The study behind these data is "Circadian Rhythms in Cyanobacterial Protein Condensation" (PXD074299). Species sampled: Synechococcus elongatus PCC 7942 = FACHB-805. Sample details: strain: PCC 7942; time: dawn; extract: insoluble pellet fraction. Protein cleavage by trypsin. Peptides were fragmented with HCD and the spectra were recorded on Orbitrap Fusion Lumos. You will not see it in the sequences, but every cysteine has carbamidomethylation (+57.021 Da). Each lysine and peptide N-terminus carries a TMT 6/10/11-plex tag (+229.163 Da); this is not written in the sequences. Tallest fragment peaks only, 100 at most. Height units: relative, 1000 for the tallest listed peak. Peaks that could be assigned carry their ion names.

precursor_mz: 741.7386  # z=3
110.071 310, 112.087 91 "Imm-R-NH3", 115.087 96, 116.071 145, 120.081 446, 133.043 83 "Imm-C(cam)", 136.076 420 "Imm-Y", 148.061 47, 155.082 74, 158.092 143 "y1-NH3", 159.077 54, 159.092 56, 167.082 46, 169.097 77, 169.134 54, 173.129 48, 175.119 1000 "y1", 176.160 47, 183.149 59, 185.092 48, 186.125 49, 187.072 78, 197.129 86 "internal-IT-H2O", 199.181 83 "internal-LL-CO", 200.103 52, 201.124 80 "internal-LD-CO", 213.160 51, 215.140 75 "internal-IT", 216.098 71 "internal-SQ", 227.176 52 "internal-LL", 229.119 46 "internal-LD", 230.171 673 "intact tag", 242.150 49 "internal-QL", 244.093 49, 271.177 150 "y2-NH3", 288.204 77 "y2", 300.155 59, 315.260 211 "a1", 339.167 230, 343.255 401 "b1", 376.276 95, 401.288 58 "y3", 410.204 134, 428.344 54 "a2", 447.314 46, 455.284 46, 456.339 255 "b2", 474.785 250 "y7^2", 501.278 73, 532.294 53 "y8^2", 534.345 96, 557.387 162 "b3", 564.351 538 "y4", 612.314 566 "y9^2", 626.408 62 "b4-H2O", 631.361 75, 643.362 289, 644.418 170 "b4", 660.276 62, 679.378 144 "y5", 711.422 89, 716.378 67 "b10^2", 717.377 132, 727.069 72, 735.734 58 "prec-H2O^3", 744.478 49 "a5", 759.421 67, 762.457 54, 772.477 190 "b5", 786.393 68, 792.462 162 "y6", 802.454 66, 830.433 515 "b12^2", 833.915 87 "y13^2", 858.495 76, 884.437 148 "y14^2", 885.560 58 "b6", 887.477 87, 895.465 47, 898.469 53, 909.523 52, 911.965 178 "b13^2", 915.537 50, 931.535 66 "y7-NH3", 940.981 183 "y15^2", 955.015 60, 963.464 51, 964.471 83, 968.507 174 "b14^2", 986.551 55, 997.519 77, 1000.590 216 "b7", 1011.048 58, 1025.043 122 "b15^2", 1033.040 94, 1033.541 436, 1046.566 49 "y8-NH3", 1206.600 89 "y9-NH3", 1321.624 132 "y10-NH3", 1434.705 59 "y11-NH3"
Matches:
* LITSQLDCDRLDYLLR, 99%
Modified residues: only the fixed ones; Calculated monoisotopic mass: 2222.1932 Da; Measured neutral mass: 2222.194 Da